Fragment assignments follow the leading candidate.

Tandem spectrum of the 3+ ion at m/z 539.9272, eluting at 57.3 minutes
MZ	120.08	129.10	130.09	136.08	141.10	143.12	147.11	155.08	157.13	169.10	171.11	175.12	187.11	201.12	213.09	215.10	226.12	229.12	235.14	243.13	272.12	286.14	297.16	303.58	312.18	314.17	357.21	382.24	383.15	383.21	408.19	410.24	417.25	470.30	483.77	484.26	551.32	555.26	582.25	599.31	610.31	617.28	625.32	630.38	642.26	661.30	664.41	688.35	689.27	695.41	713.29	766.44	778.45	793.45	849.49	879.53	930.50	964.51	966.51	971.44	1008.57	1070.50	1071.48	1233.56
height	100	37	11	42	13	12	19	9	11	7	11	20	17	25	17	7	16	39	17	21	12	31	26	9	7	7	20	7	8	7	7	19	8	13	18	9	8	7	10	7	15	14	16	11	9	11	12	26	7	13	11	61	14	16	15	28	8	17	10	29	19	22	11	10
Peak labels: 120.08 is immonium F, 136.08 is immonium Y, 143.12 is a2, 171.11 is b2, 175.12 is y1, 272.12 is internal GDV, 286.14 is b3, 312.18 is y2, 383.15 is internal VN[Ammonia-loss]DA, 383.21 is y3, 484.26 is y4, 617.28 is y11^2, 688.35 is y6, 971.44 is y9, 1070.50 is y10, 1233.56 is y11
Possible peptides:
- LGDVYVN[Ammonia-loss]DAFGTAHR - 0.70
Observed mass: 1616.760 Da

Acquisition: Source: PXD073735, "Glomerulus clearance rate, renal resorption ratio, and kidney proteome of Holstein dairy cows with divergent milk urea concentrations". The sample derives from Bos taurus. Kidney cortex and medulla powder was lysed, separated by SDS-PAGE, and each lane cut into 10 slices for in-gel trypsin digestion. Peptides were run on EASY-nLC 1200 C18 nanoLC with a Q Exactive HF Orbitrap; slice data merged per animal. Experimental condition: strain: German Holstein; material: kidney cortex and medulla; medium: total mixed ration, 15% crude protein. enzyme=trypsin. The spectra were recorded on Q Exactive HF.